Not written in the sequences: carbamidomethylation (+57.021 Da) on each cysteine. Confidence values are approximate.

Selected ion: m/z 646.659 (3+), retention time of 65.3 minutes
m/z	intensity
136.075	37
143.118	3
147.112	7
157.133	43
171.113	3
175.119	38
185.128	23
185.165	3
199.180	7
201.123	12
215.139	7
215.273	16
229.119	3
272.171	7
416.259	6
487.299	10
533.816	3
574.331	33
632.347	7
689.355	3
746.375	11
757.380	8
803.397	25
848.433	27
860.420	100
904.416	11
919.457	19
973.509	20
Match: ALSTGAMFSVIGGGDSAAAVR - 90%
PTMs: none
Calculated mass: 1936.9677 Da
Matched intensity: 67%
Bonds covered: 10 of 20
Neutral mass: 1936.955 Da
Peptide ends: one end was not made by the enzyme
Peak labels: int(IG-CO) at 143.12, a(2) at 157.13, int(IG) at 171.11, y(1) at 175.12, b(2) at 185.13, int(LS) at 201.12, y(4) at 416.26, y(5) at 487.30, y(6) at 574.33, y(7) at 689.36, y(8) at 746.38, y(9) at 803.40, y(10) at 860.42, y(11) at 973.51

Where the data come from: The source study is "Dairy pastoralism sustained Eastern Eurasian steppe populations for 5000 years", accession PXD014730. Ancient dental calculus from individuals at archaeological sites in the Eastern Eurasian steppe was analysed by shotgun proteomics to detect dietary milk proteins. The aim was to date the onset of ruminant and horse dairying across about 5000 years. The sample: organism: Homo sapiens (ancient); material: dental calculus; extract: demineralized, SP3 protein extraction. The proteins underwent trypsin digestion. The instrument used was Q Exactive.